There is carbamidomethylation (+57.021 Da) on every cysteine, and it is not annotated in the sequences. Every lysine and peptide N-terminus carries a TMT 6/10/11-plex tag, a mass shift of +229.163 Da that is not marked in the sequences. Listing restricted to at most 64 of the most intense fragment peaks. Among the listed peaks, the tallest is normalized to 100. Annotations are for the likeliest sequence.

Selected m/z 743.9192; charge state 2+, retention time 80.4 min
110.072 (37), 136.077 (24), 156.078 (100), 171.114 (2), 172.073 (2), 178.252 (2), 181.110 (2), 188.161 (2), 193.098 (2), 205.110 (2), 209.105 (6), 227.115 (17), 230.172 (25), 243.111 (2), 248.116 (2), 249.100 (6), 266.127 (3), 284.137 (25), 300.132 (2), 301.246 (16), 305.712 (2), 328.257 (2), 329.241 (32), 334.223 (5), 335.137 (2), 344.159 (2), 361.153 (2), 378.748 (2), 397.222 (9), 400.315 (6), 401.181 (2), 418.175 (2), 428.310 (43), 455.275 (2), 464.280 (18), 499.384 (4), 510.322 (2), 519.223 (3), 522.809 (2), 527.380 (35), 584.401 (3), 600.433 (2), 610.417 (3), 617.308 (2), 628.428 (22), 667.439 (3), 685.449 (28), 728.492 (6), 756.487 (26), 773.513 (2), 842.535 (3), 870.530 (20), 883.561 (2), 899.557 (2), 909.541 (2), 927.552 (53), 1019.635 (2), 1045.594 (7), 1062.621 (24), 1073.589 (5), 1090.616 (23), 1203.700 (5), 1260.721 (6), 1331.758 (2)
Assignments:
imm(H) 110.072
imm(Y) 136.077
y(1) 156.078
IG internal 171.114
NG internal 172.073
y(2)-18 209.105
y(2) 227.115
tag ion 230.172
GAN internal 243.111
y(3)-18 266.127
y(3) 284.137
GANG internal 300.132
a(1) 301.246
b(1) 329.241
NGY internal 335.137
TGAN internal 344.159
y(4) 397.222
a(2) 400.315
b(2) 428.310
a(3) 499.384
b(3) 527.380
a(4) 600.433
b(4)-18 610.417
y(6) 617.308
b(4) 628.428
b(5)-18 667.439
b(5) 685.449
a(6) 728.492
b(6) 756.487
a(7) 842.535
b(7) 870.530
a(8) 899.557
b(8)-18 909.541
b(8) 927.552
a(9) 1062.621
b(9)-17 1073.589
b(9) 1090.616
b(10) 1203.700
b(11) 1260.721
b(12) 1331.758
Assignment: VVVTGANGYIGAH - 0.99
Mods: only the fixed ones
Elemental formula: C64[13C]4H108N17[15N]O19
Monoisotopic mass: 1485.8143 Da
Error: +6.4 ppm
Bonds covered: 12 of 12
Cleavage: one end was not made by the enzyme
Residues whose order the peaks leave open: none

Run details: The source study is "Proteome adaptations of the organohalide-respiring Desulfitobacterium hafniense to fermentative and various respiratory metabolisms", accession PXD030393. Sample origin: Desulfitobacterium hafniense DCB-2. The sample: strain: DCB-2; material: cells; extract: OFF-Gel peptide fraction; fraction: 10. Peptides were generated by digestion with trypsin. The mass spectrometer used was Orbitrap Fusion Lumos, with HCD as the fragmentation method.